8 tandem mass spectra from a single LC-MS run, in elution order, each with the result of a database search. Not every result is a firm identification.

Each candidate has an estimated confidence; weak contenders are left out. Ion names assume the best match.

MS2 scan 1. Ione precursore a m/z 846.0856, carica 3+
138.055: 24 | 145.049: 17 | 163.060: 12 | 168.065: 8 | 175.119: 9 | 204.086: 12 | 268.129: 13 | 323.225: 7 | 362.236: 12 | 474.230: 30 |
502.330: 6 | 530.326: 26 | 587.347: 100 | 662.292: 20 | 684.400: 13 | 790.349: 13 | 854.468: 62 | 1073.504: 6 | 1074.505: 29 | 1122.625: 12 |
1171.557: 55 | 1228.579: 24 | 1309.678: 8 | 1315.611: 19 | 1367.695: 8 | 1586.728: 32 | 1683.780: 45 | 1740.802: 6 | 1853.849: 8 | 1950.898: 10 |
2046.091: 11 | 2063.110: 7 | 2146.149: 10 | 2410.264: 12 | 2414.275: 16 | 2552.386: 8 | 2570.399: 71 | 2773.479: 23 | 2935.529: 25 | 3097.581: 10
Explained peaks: 587.347 = b4, 854.468 = b7, 474.230 = y4, 530.326 = b3, 662.292 = y6, 684.400 = b5, 268.129 = GPP[+15.9949] internal, 790.349 = y7, 362.236 = b1, 175.119 = y1, 1309.678 = b12, 502.330 = a3, 1073.504 = y10
Call: [+304.2071]-GPAGPP[+15.9949]GPP[+15.9949]GTSGPP[+15.9949]GLQGMP[+15.9949]GER
Certainty: doubtful, 35%
Precursor neutral mass: 2535.235 Da

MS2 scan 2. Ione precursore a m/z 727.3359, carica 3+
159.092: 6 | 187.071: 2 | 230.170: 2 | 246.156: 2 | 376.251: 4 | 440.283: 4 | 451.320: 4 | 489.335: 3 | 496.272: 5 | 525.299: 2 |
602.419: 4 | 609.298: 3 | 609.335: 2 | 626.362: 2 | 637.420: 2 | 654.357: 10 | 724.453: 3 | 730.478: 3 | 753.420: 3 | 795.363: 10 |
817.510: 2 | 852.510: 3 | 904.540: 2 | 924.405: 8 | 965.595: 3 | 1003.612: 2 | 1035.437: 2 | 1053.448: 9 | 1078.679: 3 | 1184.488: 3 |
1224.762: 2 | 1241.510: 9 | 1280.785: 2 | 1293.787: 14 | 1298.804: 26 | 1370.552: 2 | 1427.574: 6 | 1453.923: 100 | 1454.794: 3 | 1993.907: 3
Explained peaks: 654.357 = b2, 795.363 = y7, 1241.510 = y11, 1053.448 = y9, 924.405 = y8, 159.092 = W immonium, 1427.574 = y13, 1184.488 = y10, 609.298 = y5, 753.420 = b3, 246.156 = y2, 1370.552 = y12, 626.362 = a2, 1035.437 = y9-H2O
Call: [+304.2071]-WYVGEGMEEGEFSEAR
Certainty: confident, 99%
Monoisotopic mass: 2178.9853 Da
Bonds covered: 10 of 15
Precursor neutral mass: 2178.986 Da

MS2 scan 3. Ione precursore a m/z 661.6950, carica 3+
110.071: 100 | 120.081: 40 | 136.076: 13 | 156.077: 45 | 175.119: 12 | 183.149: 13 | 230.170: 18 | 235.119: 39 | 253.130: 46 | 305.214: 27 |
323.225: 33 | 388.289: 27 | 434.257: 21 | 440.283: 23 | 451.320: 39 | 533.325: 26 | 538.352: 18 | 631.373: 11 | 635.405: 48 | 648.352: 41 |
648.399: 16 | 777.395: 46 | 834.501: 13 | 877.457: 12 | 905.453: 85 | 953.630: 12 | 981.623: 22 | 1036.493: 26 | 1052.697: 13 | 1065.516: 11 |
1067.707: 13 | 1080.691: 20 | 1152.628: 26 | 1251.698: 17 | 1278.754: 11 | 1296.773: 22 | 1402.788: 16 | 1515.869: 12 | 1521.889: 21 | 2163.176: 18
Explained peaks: 905.453 = b5, 777.395 = b4, 648.352 = b3, 451.320 = y1, 305.214 = tag ion, 1036.493 = b6, 533.325 = b2, 434.257 = b1, 648.399 = y3, 834.501 = y5, 877.457 = a5, 631.373 = y3-NH3
Call: [+304.2071]-EVDEQMLSVQS[-18.0106]K[+304.2071]
Certainty: doubtful, 25%
Lower-ranked matches: [+304.2071]-EVDEQMLS[-18.0106]VQSK[+304.2071] - doubtful, 10%
The peaks do not settle the modification site.
Precursor neutral mass: 1982.063 Da

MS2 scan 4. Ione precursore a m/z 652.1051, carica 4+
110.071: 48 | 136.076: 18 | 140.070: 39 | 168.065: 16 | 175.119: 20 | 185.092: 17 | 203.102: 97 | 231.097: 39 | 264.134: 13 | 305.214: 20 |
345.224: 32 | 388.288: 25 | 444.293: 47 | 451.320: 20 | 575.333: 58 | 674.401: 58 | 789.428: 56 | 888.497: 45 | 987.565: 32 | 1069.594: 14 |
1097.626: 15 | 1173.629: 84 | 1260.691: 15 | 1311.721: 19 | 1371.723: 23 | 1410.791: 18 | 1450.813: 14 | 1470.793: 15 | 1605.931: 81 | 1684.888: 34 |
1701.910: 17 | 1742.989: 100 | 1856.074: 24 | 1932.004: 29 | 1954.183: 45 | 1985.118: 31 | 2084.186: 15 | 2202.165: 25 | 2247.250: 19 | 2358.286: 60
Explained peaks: 1742.989 = y13, 203.102 = a2, 1173.629 = y11, 1605.931 = y12, 2358.286 = y18-NH3, 674.401 = y6, 575.333 = y5, 789.428 = y7, 110.071 = H immonium, 444.293 = y4, 888.497 = y8, 231.097 = b2, 987.565 = y9, 345.224 = y3, 1985.118 = y15, 1932.004 = b14, 1856.074 = y14, 175.119 = y1, 305.214 = tag ion, 2247.250 = y17, 136.076 = Y immonium, 2084.186 = y16
Call: TEQYVELHK[+304.2071]GEVVDVMVIGR
Certainty: confident, 99%
Monoisotopic mass: 2604.3906 Da
Bonds covered: 16 of 19
Precursor neutral mass: 2604.391 Da

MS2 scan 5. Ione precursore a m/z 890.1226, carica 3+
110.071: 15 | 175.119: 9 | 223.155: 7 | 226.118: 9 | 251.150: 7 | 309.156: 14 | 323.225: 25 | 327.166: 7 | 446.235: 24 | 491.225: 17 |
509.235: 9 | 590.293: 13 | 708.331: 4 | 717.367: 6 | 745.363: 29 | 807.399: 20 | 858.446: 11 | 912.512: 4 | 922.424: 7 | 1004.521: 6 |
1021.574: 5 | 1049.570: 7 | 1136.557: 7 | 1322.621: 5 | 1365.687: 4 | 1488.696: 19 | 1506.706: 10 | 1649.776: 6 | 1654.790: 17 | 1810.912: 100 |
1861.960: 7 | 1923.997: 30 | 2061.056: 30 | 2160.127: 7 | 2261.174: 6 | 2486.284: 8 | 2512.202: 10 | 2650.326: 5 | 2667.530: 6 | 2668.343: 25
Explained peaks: 2668.343 = precursor, 446.235 = y4, 807.399 = y7, 1488.696 = y14-H2O, 110.071 = H immonium, 1506.706 = y14, 175.119 = y1, 1049.570 = b7, 1861.960 = b15, 1136.557 = y10, 922.424 = y8, 1021.574 = a7, 1322.621 = y12, 708.331 = y6, 912.512 = b6
Call: [+304.2071]-QAPQ[-17.0265]TVHLPSGETLDVFDAAER
Certainty: doubtful, 20%
Lower-ranked matches: [+304.2071]-Q[-17.0265]APQTVHLPSGETLDVFDAAER - doubtful, 20%
The peaks do not settle the modification site.
Precursor neutral mass: 2667.346 Da

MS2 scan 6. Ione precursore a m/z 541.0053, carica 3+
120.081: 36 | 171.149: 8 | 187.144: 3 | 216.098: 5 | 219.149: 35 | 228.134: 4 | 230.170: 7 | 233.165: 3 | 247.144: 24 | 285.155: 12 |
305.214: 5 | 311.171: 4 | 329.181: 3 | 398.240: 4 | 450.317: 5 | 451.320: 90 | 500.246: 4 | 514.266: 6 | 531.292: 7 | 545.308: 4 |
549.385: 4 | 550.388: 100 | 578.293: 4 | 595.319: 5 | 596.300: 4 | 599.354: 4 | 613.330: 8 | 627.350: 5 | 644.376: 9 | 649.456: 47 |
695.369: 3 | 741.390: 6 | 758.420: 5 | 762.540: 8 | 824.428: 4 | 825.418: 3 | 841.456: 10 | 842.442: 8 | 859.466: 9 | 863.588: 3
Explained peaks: 550.388 = y2, 451.320 = y1, 649.456 = y3, 120.081 = F immonium, 219.149 = a2, 247.144 = b2, 285.155 = IGN internal, 841.456 = b8-H2O, 644.376 = b6, 859.466 = b8, 842.442 = b8-NH3, 762.540 = y4, 531.292 = b5, 514.266 = b5-NH3, 741.390 = b7-NH3, 758.420 = b7, 216.098 = NT internal, 627.350 = b6-NH3, 305.214 = tag ion, 228.134 = NL internal, 398.240 = IGNL internal, 311.171 = LNT-H2O internal, 329.181 = LNT internal, 863.588 = y5
Call: VFIGNLNTLVVK[+304.2071]
Certainty: confident, 99%
Monoisotopic mass: 1619.9935 Da
Bonds covered: 8 of 11
Precursor neutral mass: 1619.994 Da

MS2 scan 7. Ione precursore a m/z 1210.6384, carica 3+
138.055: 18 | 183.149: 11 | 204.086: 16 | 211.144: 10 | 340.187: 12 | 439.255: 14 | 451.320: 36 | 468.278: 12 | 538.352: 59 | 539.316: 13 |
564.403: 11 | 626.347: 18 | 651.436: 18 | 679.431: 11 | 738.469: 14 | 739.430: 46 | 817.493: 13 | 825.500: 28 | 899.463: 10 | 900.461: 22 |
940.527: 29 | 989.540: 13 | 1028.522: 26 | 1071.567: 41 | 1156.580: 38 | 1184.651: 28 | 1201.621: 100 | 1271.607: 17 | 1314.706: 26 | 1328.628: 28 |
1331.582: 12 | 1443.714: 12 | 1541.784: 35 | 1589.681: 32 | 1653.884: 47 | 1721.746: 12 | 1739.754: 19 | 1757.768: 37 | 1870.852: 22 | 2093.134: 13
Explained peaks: nothing assigned
Call: no peptide assigned
Precursor neutral mass: 3628.893 Da

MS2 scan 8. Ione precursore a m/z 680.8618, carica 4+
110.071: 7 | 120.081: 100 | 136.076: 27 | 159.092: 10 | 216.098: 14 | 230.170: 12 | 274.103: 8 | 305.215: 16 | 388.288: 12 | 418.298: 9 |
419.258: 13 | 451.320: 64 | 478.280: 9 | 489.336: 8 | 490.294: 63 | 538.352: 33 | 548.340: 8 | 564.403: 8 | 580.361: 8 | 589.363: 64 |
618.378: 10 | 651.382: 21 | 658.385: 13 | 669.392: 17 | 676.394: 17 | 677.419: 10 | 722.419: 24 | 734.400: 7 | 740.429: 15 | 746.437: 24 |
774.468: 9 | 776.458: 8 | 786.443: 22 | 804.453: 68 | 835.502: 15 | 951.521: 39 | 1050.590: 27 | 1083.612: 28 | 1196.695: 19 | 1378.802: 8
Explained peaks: nothing assigned
Call: no confident match
Precursor neutral mass: 2719.418 Da

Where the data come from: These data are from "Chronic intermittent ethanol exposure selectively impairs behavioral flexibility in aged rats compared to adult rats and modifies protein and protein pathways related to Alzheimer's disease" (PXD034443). This sample is of Rattus norvegicus origin. Sample details: material: hippocampus; time: young adult (8 weeks old at start); tmt mix: ethanol gavage and water gavage rats; fraction: 18. Proteins were subjected to digestion with trypsin. The spectra were recorded on Q Exactive HF.